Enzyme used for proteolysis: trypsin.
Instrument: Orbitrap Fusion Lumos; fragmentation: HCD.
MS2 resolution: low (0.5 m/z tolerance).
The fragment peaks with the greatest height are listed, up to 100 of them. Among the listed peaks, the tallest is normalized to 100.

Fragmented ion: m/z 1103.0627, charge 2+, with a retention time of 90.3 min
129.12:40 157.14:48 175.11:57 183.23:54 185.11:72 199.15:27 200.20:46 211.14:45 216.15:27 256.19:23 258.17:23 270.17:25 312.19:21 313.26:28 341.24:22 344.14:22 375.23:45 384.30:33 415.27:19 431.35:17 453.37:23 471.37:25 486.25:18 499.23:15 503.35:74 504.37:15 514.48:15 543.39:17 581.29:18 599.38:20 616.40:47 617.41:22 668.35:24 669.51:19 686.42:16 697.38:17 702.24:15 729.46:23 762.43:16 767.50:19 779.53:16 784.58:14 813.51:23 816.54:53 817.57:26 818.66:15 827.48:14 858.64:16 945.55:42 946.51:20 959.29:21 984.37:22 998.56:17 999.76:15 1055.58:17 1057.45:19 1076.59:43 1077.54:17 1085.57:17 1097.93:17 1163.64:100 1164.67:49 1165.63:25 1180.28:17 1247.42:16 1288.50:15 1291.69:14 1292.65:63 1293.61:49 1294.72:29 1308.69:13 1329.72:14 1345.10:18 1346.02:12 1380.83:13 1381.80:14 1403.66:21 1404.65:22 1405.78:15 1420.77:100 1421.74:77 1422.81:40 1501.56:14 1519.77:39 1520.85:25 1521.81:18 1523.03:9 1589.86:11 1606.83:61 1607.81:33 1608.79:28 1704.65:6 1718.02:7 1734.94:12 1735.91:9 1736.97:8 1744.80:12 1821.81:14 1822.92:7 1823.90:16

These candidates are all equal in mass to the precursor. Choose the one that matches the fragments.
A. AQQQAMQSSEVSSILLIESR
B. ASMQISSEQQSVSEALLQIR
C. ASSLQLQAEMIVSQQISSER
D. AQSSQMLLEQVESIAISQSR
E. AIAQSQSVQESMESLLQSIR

E
Compare the matched b and y ions: 4 for A, 2 for B, 1 for C, 3 for D and 22 for E.

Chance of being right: 0.99
Peak labels: y12 1420.77, y10 1163.64, y12 isotope 1421.74, y4 503.35, b2 185.11, y11 1292.65, y14 1606.83, y1 175.11, y7 816.54, y10 isotope 1164.67, y11 isotope 1293.61, a2 or y1-H2O 157.14, y5 616.40, y3 375.23, y9 1076.59, y8 945.55, y13 1519.77, b4 384.30, y14 isotope 1607.81, y7 isotope 817.57, y2-H2O 270.17, y13 isotope 1520.85, b5 471.37, b7-H2O 668.35, y6 729.46, b3 256.19, y12-NH3 isotope 1404.65, y5 isotope 617.41, y12-NH3 1403.66, y8 isotope 946.51, b6 599.38, b8-H2O 767.50, y4-NH3 486.25, b6-H2O 581.29, y9 isotope 1077.54, b7 686.42, y4 isotope 504.37, y16 1821.81, y15 1734.94, b15 1589.86, y15 isotope 1735.91, y16 isotope 1822.92, y15-NH3 1718.02